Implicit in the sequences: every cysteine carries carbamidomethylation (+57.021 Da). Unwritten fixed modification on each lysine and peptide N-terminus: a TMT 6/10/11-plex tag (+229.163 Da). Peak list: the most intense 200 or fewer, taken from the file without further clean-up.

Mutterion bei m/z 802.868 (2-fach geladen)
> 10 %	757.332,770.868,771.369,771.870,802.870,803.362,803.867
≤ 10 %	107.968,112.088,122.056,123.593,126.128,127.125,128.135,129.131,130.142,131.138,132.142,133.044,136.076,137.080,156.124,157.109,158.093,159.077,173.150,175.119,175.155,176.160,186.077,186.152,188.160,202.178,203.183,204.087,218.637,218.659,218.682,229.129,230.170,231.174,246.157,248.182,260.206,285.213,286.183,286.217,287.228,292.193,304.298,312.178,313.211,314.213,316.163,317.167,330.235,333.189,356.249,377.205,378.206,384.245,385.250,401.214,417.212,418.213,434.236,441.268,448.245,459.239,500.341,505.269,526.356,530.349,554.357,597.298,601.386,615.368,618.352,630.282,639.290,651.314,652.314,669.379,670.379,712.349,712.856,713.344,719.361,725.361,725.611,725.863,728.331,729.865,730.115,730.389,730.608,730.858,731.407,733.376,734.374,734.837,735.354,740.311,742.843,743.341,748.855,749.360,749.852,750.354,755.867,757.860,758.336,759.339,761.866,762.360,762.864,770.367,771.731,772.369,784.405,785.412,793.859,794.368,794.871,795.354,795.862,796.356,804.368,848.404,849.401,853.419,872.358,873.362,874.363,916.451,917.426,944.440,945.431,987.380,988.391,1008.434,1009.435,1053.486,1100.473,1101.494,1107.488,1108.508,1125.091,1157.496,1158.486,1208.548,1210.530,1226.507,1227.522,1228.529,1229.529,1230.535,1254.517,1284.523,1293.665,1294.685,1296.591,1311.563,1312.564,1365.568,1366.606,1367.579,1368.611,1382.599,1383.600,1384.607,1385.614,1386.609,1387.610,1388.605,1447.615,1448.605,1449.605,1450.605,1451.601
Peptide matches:
1. M[Oxidation]AGIDDCYTSAR [confident]
Backbone bonds with an ion: 11 of 11
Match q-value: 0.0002
Fragment ions: 770.868 = prec-CH4SO 2+, 771.369 = prec-CH4SO 2+ iso1, 771.870 = prec-CH4SO 2+ iso2, 802.870 = prec 2+, 757.332 = y6, 126.128 = tag reporter, 130.142 = tag reporter, 131.138 = tag reporter, 129.131 = tag reporter, 128.135 = tag reporter, 127.125 = tag reporter, 230.170 = tag ion, 175.119 = y1, 784.405 = b6-CH4SO, 772.369 = prec-CH4SO 2+ iso3, 872.358 = y7, 669.379 = b5-CH4SO, 758.336 = y6 iso1, 1228.529 = y11, 1229.529 = y11 iso1, 136.076 = immonium Y, 873.362 = y7 iso1, 377.205 = b1, 1157.496 = y10, 848.404 = b6, 785.412 = b6-CH4SO iso1, 733.376 = b5, 793.859 = prec-H2O 2+, 944.440 = b7-CH4SO, 794.368 = prec-H2O 2+ iso1, 987.380 = y8, 229.129 = y2-NH3, 316.163 = y3-NH3, 384.245 = b2-CH4SO, 1008.434 = b7, 417.212 = y4-NH3, 333.189 = y3, 441.268 = b3-CH4SO, 670.379 = b5-CH4SO iso1, 988.391 = y8 iso1, 1230.535 = y11 iso2, 246.157 = y2, 158.093 = y1-NH3, 448.245 = b2, 618.352 = b4, 1208.548 = b9-CH4SO, 794.871 = prec-H2O 2+ iso2, 112.088 = immonium R-NH3, 759.339 = y6 iso2, 434.236 = y4, 874.363 = y7 iso2, 849.401 = b6 iso1, 597.298 = y5, 1009.435 = b7 iso1, 157.109 = y1-H2O, 505.269 = b3, 1100.473 = y9, 734.374 = b5 iso1, 231.174 = tag ion iso1, 317.167 = y3-NH3 iso1, 133.044 = immonium C(cam), 385.250 = b2-CH4SO iso1, 740.311 = y6-NH3, 378.206 = b1 iso1, 418.213 = y4-NH3 iso1, 137.080 = immonium Y iso1, 132.142 = tag reporter iso1

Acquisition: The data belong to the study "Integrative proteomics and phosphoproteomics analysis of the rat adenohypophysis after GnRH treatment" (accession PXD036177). Origin (species): Rattus norvegicus. Conditions of this sample: material: adenohypophysis; multiplexed conditions: negative control and GnRH (gonadorelin) treated. Proteins were subjected to digestion with trypsin. Acquisition: HCD on Q Exactive HF.